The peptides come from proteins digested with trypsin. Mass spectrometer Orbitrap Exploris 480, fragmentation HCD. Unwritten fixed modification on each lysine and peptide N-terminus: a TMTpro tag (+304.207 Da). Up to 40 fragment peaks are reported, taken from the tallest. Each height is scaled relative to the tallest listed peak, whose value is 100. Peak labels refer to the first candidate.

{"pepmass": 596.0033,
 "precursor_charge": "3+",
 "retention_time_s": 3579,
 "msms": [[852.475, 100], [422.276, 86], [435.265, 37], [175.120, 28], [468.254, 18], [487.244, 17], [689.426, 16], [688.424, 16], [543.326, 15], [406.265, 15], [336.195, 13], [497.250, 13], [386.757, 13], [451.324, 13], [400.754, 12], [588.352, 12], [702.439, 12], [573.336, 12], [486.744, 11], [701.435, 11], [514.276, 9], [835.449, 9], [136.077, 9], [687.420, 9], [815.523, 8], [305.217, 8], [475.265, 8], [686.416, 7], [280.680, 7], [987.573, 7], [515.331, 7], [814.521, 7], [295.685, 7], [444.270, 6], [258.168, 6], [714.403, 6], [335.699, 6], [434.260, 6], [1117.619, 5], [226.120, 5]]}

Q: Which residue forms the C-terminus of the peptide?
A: Arginine, R.

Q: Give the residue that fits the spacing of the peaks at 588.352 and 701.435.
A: The observed gap, 113.083, agrees with the residue mass of leucine or isoleucine (L/I), 113.084.

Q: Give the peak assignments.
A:
175.120  y1
543.326  b2
406.265  b1
336.195  b3(2+)
588.352  y5
486.744  b6(2+)
701.435  y6
305.217  whole tag
475.265  y4
515.331  a2
814.521  y7

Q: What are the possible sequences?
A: THQEGDILLVNSR (confidence 99%)

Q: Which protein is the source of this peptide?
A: Lysine-rich nucleolar protein 1 (Knop1, Q9Z2Q2), residues 222 to 234.